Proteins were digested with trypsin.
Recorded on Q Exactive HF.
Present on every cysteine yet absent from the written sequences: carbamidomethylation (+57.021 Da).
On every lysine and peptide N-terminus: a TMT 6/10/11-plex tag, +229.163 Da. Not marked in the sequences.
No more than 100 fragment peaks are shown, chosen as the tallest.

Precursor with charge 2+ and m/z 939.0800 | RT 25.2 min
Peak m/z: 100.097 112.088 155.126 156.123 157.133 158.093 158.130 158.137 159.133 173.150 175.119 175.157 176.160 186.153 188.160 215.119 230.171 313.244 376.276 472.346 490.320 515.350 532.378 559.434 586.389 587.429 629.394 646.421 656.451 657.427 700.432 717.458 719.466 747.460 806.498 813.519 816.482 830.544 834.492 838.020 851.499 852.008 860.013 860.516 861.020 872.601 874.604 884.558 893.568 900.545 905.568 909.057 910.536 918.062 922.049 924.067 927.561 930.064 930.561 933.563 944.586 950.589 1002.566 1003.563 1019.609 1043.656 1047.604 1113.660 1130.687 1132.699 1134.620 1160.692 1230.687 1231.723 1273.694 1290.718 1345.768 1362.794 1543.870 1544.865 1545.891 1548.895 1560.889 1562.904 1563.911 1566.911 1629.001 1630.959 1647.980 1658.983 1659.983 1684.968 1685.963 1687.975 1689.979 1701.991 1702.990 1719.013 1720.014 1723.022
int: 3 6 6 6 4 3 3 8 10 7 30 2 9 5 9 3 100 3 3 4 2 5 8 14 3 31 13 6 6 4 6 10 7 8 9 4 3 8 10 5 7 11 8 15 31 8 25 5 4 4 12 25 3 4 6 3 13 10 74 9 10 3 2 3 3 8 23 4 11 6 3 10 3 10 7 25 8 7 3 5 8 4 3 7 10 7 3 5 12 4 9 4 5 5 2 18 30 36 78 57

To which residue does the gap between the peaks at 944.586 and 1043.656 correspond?
Taking the difference yields 99.070, in agreement with valine (V), residue mass 99.068.

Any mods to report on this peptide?
None.

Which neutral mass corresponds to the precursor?
Evaluating 2 × (m/z − 1.00728) gives 1876.145 Da.

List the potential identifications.
- KCSVNLANKR	99%

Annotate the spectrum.
175.119 [y1], 532.378 [y2], 646.421 [y3], 717.458 [y4], 830.544 [y5], 944.586 [y6], 1043.656 [y7], 1130.687 [y8], 1290.718 [y9], 587.429 [b1], 747.460 [b2], 834.492 [b3], 933.563 [b4], 1047.604 [b5], 1160.692 [b6], 1231.723 [b7], 1345.768 [b8], 158.093 [y1-NH3], 515.350 [y2-NH3], 629.394 [y3-NH3], 700.432 [y4-NH3], 813.519 [y5-NH3], 927.561 [y6-NH3], 1113.660 [y8-NH3], 1273.694 [y9-NH3], 816.482 [b3-H2O], 559.434 [a1], 719.466 [a2], 806.498 [a3], 905.568 [a4], 1019.609 [a5], 1132.699 [a6], 930.064 [precursor-H2O^2], 930.561 [precursor-NH3^2], 112.088 [imm. R-NH3], 230.171 [whole tag]